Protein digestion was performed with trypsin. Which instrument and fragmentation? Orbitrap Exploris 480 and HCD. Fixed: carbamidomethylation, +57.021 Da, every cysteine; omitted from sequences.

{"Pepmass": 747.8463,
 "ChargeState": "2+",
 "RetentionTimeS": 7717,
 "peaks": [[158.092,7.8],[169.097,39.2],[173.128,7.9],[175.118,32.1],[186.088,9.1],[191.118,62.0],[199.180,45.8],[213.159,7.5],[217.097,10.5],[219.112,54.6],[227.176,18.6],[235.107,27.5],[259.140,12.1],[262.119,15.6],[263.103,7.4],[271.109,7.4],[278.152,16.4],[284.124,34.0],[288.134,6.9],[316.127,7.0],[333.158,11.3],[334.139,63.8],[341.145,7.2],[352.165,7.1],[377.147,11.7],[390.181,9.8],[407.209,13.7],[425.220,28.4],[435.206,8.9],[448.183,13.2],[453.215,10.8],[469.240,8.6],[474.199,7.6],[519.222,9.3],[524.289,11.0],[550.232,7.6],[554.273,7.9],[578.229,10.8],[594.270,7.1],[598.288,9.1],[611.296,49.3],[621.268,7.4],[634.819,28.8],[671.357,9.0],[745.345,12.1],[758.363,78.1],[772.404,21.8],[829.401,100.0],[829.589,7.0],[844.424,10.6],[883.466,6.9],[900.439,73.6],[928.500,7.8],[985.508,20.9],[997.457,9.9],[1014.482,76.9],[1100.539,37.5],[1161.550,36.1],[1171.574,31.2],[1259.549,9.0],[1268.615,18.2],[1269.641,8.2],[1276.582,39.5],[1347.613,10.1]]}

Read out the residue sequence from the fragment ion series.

A neutral mass of 1493.678 Da follows from the precursor at m/z 747.8463 with charge 2+.

The y ladder begins at 19.018 (water plus a proton) and is read from the C-terminus:
y1 175.118: +156.100 = R
y3 407.209: +232.091 = a gap that could be M + T
y4 554.273: +147.064 = F
y5 611.296: +57.023 = G
y6 758.363: +147.067 = F
y7 829.401: +71.038 = A
y8 900.439: +71.038 = A
y9 1014.482: +114.043 = N
y10 1161.550: +147.068 = F
y11 1276.582: +115.032 = D
y12 1347.613: +71.031 = A
Delta (MH+ - last y): 147.07 = F

b ladder (N-terminus first), start = proton (1.007):
b2 219.112: +218.105 = a gap that could be A + F
b3 334.139: +115.027 = D

Putting the steps together: FADFNAAFGF{232.091}R. This is not a full sequence.

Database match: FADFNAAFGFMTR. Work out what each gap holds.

The gap of 232.091 is MT, calculated 232.088.
The peptide's calculated mass is 1493.676 Da.

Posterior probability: 99%
Fragment assignments: 158.092 = y1-17, 175.118 = y1, 186.088 = int. NA, 191.118 = a2, 219.112 = b2, 235.107 = int. DF-28, 259.140 = y2-17, 262.119 = int. FN, 263.103 = int. DF, 316.127 = b3-18, 333.158 = int. FNA, 334.139 = b3, 352.165 = int. FGF, 377.147 = int. DFN, 390.181 = y3-17, 407.209 = y3, 448.183 = int. ADFN, 554.273 = y4, 578.229 = b5-17, 594.270 = y5-17, 611.296 = y5, 758.363 = y6, 829.401 = y7, 900.439 = y8, 997.457 = y9-17, 1014.482 = y9, 1161.550 = y10, 1259.549 = y11-17, 1276.582 = y11, 1347.613 = y12
Further peaks fit a co-eluting peptide: LLPADGGVTFVFMK [z=2] - 227.176 = b2, 278.152 = y2, 425.220 = y3, 524.289 = y4, 671.357 = y5, 772.404 = y6, 928.500 = y8, 1100.539 = y10, 1171.574 = y11